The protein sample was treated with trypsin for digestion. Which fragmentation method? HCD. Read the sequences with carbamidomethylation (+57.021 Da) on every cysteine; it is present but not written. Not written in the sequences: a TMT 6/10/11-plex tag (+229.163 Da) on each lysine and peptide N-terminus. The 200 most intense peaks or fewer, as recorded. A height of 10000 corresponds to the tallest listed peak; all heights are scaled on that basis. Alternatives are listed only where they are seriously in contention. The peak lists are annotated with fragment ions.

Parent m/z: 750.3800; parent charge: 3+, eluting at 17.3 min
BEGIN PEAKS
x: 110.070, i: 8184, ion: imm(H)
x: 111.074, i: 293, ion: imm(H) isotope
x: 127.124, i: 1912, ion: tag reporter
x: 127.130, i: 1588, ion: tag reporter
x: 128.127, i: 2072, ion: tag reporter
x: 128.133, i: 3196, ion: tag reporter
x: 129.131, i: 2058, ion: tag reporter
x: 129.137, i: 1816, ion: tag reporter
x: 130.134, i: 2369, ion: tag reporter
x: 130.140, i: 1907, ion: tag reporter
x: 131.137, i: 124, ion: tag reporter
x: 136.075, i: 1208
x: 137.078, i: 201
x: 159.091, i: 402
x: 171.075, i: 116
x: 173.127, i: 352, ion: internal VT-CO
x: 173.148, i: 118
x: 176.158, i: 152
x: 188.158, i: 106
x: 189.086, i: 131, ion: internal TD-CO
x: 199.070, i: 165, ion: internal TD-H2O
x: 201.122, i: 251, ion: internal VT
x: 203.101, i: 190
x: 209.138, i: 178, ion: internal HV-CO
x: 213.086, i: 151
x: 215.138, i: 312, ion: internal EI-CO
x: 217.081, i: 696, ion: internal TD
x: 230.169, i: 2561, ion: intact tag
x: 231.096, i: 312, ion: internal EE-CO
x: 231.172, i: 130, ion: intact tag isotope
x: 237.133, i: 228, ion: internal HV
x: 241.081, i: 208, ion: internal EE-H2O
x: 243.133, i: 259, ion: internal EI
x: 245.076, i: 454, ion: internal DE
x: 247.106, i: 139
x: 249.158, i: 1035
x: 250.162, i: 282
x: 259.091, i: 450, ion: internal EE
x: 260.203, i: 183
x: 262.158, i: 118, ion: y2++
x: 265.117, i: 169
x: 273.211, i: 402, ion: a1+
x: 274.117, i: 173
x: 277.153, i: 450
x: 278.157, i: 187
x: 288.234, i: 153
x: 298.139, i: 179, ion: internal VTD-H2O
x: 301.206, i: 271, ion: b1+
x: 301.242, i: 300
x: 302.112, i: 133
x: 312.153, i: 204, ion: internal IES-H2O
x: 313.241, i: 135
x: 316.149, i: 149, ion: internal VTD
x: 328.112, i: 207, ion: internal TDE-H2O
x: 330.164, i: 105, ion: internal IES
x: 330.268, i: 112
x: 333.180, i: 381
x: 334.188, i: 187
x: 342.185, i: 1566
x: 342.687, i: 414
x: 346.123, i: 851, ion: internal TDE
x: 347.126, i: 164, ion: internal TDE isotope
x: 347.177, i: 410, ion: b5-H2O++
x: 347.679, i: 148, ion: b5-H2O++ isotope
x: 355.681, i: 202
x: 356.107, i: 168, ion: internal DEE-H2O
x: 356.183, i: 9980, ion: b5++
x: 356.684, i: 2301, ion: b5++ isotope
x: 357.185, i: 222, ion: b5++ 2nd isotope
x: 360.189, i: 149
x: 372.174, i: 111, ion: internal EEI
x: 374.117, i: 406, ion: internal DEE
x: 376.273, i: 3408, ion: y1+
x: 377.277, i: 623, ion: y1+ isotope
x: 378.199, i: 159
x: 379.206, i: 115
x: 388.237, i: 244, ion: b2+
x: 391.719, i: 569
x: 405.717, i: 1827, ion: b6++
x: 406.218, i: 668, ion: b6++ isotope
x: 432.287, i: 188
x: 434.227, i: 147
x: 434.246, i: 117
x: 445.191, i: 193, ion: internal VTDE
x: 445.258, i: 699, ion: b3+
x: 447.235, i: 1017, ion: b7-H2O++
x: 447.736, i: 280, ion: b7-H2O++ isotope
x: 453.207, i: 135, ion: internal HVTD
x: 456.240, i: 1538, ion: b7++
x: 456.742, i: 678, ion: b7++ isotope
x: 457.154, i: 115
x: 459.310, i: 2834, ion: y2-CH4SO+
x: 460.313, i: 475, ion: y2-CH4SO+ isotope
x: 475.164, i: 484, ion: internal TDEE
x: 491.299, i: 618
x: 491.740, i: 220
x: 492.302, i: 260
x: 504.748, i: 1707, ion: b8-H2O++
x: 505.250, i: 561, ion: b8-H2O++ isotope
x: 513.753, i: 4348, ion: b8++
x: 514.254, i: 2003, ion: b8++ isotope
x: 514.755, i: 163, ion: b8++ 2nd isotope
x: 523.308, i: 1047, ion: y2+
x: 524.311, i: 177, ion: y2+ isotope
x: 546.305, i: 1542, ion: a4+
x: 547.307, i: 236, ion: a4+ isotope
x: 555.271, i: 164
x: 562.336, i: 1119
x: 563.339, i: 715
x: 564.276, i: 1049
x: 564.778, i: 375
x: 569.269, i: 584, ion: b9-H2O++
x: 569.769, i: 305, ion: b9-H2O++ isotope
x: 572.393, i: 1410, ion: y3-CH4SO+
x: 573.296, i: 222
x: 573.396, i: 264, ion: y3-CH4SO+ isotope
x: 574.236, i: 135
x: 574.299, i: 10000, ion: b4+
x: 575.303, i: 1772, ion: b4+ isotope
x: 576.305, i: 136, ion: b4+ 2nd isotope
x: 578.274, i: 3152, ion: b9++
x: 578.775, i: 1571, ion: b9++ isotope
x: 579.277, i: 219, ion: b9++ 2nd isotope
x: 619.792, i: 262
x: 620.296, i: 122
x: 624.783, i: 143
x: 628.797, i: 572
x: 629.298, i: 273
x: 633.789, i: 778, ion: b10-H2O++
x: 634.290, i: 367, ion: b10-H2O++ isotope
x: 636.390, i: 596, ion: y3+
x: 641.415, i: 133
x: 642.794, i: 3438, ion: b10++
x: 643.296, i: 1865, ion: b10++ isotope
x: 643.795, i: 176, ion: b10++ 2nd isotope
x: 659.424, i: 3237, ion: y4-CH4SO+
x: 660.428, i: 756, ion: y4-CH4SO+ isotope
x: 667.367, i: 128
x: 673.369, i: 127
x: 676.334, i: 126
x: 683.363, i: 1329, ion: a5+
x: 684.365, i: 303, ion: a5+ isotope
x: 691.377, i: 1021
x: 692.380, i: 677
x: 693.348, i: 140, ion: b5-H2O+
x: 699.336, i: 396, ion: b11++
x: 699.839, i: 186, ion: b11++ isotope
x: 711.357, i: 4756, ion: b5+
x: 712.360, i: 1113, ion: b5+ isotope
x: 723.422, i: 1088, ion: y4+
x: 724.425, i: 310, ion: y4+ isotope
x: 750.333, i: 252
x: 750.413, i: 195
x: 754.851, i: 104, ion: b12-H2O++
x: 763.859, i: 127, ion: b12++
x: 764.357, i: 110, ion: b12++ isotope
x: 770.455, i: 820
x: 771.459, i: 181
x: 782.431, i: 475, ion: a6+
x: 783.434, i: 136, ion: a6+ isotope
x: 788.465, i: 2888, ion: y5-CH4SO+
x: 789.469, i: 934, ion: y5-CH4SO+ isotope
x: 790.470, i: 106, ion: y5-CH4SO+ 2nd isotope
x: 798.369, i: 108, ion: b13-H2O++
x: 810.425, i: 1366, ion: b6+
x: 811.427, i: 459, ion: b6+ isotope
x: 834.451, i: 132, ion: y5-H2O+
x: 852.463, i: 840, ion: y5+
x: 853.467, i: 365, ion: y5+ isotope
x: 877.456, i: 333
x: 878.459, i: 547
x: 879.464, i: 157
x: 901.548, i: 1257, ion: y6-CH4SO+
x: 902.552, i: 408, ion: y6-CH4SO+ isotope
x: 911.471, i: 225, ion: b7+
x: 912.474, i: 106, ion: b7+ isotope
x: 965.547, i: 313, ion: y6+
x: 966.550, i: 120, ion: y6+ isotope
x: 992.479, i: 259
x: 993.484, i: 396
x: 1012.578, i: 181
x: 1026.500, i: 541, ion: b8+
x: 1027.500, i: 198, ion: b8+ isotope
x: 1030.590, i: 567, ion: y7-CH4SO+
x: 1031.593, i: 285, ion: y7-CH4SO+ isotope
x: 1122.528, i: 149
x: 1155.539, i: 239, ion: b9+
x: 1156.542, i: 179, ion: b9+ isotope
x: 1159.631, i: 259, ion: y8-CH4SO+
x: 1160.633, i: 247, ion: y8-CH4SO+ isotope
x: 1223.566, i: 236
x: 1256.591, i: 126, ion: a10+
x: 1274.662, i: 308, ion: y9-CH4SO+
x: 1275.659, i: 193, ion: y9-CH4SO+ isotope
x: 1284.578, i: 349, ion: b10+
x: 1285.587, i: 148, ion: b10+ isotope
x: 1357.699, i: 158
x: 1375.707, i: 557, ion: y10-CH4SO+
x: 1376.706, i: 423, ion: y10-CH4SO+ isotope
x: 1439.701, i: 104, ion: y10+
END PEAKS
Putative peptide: ASGEHVTDEEIESLM[Oxidation]K (confident)
Modifications: oxidation on M15
Bond coverage: 15 of 15
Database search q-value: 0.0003
Measured neutral mass: 2248.118 Da